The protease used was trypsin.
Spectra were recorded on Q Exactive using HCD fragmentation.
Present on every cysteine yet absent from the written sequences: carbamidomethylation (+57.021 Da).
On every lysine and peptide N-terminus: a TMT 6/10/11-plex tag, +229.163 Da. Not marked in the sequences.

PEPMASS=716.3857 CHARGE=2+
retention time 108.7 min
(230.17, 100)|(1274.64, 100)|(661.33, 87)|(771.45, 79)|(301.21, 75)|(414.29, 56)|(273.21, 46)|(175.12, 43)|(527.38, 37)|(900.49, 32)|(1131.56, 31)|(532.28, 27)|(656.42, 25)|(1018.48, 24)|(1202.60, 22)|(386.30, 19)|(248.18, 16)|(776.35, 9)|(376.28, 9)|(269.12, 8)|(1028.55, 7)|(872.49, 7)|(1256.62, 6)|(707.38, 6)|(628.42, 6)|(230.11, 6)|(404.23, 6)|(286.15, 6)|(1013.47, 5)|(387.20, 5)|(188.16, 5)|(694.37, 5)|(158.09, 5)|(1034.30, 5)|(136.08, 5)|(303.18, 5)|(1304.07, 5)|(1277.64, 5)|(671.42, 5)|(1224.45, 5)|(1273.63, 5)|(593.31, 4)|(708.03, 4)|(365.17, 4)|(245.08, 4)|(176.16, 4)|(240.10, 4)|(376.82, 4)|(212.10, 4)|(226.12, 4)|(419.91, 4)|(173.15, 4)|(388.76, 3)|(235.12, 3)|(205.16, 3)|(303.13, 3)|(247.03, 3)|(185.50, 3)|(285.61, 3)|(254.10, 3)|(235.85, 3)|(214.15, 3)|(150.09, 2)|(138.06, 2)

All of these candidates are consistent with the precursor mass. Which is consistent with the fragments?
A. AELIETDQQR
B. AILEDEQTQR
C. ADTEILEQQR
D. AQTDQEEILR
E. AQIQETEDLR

Option: B; peptide: AILEDEQTQR. Compare the matched b and y ions: 6 for A, 15 for B, 5 for C, 3 for D and 5 for E.

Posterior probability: 0.99
Peak annotations: cleaved tag at 230.17 | y5+ at 661.33 | b5+ at 771.45 | b1+ at 301.21 | b2+ at 414.29 | a1+ at 273.21 | y1+ at 175.12 | b3+ at 527.38 | b6+ at 900.49 | y9+ at 1131.56 | y4+ at 532.28 | b4+ at 656.42 | y8+ at 1018.48 | a2+ at 386.30 | y6+ at 776.35 | b7+ at 1028.55 | a6+ at 872.49 | p-H2O++ at 707.38 | a4+ at 628.42 | int. QT at 230.11 | y3+ at 404.23 | y2-NH3+ at 286.15 | y3-NH3+ at 387.20 | y1-NH3+ at 158.09 | y2+ at 303.18 | int. ED at 245.08 | int. QT-H2O at 212.10